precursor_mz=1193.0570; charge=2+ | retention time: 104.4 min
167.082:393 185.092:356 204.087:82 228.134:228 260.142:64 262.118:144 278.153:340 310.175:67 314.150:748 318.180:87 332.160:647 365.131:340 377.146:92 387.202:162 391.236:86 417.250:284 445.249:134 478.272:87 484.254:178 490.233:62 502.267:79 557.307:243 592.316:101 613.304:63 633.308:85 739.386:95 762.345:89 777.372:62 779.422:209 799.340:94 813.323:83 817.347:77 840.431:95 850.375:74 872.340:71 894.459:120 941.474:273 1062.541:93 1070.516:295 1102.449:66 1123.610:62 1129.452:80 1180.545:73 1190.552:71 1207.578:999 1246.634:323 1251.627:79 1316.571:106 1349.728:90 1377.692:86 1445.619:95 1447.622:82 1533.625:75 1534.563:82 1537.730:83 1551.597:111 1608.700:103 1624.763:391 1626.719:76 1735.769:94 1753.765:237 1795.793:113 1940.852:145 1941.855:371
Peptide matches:
#1 C(+57.02)GFLLWC(+57.02)MAPSPAN(+0.98)GADLLYK (confidence 55%)
Precursor neutral mass: 2384.099 Da
Fragment matches:
167.082 393 ?
185.092 356 ?
204.087 82 ?
228.134 228 ?
260.142 64 ?
262.118 144 ?
278.153 340 ?
310.175 67 y2
314.150 748 ?
318.180 87 ?
332.160 647 ?
365.131 340 b3
377.146 92 ?
387.202 162 ?
391.236 86 ?
417.250 284 ?
445.249 134 ?
478.272 87 ?
484.254 178 ?
490.233 62 ?
502.267 79 ?
557.307 243 ?
592.316 101 ?
613.304 63 ?
633.308 85 ?
739.386 95 ?
762.345 89 ?
777.372 62 b6
779.422 209 y7
799.340 94 ?
813.323 83 ?
817.347 77 ?
840.431 95 ?
850.375 74 ?
872.340 71 ?
894.459 120 y8
941.474 273 ?
1062.541 93 y10
1070.516 295 ?
1102.449 66 ?
1123.610 62 ?
1129.452 80 ?
1180.545 73 ?
1190.552 71 ?
1207.578 999 ?
1246.634 323 y12
1251.627 79 ?
1316.571 106 ?
1349.728 90 ?
1377.692 86 ?
1445.619 95 ?
1447.622 82 ?
1533.625 75 ?
1534.563 82 ?
1537.730 83 ?
1551.597 111 ?
1608.700 103 ?
1624.763 391 ?
1626.719 76 ?
1735.769 94 ?
1753.765 237 ?
1795.793 113 ?
1940.852 145 ?
1941.855 371 ?

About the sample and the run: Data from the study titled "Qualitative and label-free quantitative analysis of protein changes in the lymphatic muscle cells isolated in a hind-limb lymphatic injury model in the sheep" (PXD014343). Species: Ovis aries. Recorded for this sample: material: primary lymphatic muscle cells (cultured); medium: DMEM high glucose with 10% fetal bovine serum; pooling: cells pooled from three sheep by leg of origin. Enzymatic digestion was performed using trypsin. Acquired on Q Exactive.